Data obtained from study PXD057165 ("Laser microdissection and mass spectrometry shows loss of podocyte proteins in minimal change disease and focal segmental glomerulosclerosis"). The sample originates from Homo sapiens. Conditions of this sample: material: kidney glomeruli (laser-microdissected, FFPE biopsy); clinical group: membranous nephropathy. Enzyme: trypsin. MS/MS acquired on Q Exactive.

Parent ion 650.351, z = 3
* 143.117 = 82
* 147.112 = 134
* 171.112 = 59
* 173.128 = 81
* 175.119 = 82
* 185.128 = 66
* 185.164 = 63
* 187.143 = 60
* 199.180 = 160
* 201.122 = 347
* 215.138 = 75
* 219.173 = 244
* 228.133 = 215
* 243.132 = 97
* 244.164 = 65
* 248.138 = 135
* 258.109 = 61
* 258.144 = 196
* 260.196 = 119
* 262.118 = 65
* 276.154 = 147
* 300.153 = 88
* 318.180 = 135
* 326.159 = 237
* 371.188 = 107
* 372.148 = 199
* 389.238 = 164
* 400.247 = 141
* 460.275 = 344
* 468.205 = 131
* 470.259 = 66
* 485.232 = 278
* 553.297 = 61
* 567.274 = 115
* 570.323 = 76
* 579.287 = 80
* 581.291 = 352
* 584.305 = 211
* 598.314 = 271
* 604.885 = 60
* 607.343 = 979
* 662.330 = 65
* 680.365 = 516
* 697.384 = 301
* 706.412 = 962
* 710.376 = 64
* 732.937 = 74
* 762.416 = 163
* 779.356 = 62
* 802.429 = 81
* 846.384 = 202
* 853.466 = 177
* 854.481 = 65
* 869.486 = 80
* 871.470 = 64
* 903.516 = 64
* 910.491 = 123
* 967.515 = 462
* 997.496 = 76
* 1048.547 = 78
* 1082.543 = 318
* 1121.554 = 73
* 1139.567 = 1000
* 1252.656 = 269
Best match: LNAGEIVIGDGGFVFALEK
Confidence: secure
Modifications: none | Calculated monoisotopic mass: 1948.0306 Da | Share of listed intensity explained: 71% | Protein match: Betaine--homocysteine S-methyltransferase 1 (BHMT, Q93088) | Protein positions: 17-35 | Observed mass: 1948.031 Da
Assigned peaks:
  143.12 internal IG-CO
  147.11 y1+
  171.11 internal IG
  185.13 internal AL
  215.14 internal EI-CO
  228.13 b2+
  243.13 internal EI
  258.11 internal AGE
  258.14 y2-H2O+
  262.12 internal GGF
  276.15 y2+
  300.15 internal GEI
  318.18 internal VFA
  371.19 internal AGEI
  372.15 internal NAGE
  389.24 y3+
  460.28 y4+
  468.21 b5-NH3+
  485.23 b5+
  570.32 a6+
  581.29 b6-NH3+
  598.31 b6+
  607.34 y5+
  680.37 b7-NH3+
  697.38 b7+
  706.41 y6+
  853.47 y7+
  910.49 y8+
  967.52 y9+
  1082.54 y10+
  1121.55 y11-H2O+
  1139.57 y11+
  1252.66 y12+